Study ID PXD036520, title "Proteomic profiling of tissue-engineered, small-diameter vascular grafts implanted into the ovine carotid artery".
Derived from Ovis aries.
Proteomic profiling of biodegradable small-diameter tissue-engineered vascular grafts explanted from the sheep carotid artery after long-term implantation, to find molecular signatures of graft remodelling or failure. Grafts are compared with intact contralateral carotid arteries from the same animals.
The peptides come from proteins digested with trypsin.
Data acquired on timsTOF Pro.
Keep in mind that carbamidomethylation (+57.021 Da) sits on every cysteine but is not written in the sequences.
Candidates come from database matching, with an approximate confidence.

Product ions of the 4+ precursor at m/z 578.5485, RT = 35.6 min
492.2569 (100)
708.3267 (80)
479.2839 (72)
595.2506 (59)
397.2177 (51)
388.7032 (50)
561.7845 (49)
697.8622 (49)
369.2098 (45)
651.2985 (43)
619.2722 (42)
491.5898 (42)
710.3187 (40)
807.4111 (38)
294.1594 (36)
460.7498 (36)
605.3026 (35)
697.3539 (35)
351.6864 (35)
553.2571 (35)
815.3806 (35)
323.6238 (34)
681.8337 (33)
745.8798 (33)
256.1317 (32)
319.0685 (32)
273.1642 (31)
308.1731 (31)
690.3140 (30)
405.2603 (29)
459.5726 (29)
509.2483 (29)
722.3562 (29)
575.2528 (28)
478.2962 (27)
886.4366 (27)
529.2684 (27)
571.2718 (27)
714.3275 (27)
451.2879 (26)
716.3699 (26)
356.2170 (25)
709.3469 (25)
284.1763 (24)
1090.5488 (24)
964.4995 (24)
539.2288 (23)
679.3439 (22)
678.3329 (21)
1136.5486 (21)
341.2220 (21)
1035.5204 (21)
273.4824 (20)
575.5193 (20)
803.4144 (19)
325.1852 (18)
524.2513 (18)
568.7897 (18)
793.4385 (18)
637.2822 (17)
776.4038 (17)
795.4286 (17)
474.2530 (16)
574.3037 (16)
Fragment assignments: 708.3267 is b7 | 561.7845 is y10²⁺ | 369.2098 is internal LPGT | 807.4111 is y7 | 460.7498 is y8²⁺ | 697.3539 is y13²⁺ | 351.6864 is y6-H2O²⁺ | 553.2571 is y10-NH3²⁺ | 745.8798 is y14²⁺ | 308.1731 is internal GHL | 690.3140 is b7-H2O | 722.3562 is b21³⁺ | 571.2718 is internal PGTLSD | 284.1763 is y2 | 1035.5204 is y9 | 803.4144 is b8-H2O | 474.2530 is y4-H2O
Candidates:
* AVGHLDDLPGTLSDLSDLHAHK	0.90
Elemental formula: C100H159N29O34 | Explained intensity: 28% | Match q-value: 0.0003